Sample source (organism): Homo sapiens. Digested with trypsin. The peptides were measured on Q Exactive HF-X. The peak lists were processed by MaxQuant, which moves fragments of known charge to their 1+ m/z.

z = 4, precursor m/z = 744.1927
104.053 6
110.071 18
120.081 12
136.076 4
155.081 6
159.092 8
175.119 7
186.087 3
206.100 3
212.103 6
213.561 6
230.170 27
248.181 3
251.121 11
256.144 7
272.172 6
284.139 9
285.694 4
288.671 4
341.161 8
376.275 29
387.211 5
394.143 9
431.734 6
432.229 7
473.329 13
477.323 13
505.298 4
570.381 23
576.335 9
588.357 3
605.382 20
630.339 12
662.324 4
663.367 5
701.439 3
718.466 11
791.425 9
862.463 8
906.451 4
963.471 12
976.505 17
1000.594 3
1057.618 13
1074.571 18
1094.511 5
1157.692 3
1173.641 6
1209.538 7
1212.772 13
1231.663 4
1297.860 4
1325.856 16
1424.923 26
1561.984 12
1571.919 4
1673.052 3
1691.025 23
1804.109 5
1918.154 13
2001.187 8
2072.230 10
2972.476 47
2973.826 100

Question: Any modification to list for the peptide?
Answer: Reportable modification: yes; a TMT 6/10/11-plex tag on the N-terminus, a TMT 6/10/11-plex tag on K3 and a TMT 6/10/11-plex tag on K21.

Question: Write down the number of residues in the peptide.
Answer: 21 residues long.

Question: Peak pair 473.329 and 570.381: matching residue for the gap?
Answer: It works out to 97.052, which fits proline (P) (residue mass 97.053).

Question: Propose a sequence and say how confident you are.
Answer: [+229.1629]-ILK[+229.1629]SPAGSIVHELNPNFQPPK[+229.1629]
Estimated confidence: near certain, 99%

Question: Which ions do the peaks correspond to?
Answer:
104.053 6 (?)
110.071 18 (imm H)
120.081 12 (imm F)
136.076 4 (?)
155.081 6 (?)
159.092 8 (?)
175.119 7 (?)
186.087 3 (?)
206.100 3 (?)
212.103 6 (?)
213.561 6 (?)
230.170 27 (tag ion)
248.181 3 (?)
251.121 11 (?)
256.144 7 (?)
272.172 6 (?)
284.139 9 (?)
285.694 4 (y3^2)
288.671 4 (?)
341.161 8 (?)
376.275 29 (y1)
387.211 5 (?)
394.143 9 (?)
431.734 6 (?)
432.229 7 (?)
473.329 13 (y2)
477.323 13 (?)
505.298 4 (?)
570.381 23 (y3)
576.335 9 (?)
588.357 3 (?)
605.382 20 (?)
630.339 12 (?)
662.324 4 (?)
663.367 5 (?)
701.439 3 (?)
718.466 11 (?)
791.425 9 (?)
862.463 8 (?)
906.451 4 (?)
963.471 12 (?)
976.505 17 (?)
1000.594 3 (?)
1057.618 13 (?)
1074.571 18 (?)
1094.511 5 (?)
1157.692 3 (?)
1173.641 6 (?)
1209.538 7 (?)
1212.772 13 (b8)
1231.663 4 (?)
1297.860 4 (a9)
1325.856 16 (b9)
1424.923 26 (b10)
1561.984 12 (b11)
1571.919 4 (?)
1673.052 3 (?)
1691.025 23 (b12)
1804.109 5 (b13)
1918.154 13 (b14)
2001.187 8 (?)
2072.230 10 (?)
2972.476 47 (?)
2973.826 100 (?)

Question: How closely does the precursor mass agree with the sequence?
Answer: The m/z calculates to 744.1928, so the error is -0.1 ppm.

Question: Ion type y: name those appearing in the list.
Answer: y1, y2 and y3.

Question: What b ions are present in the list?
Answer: b8, b9, b10, b11, b12, b13 and b14.

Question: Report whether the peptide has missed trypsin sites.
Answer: 1, after K3.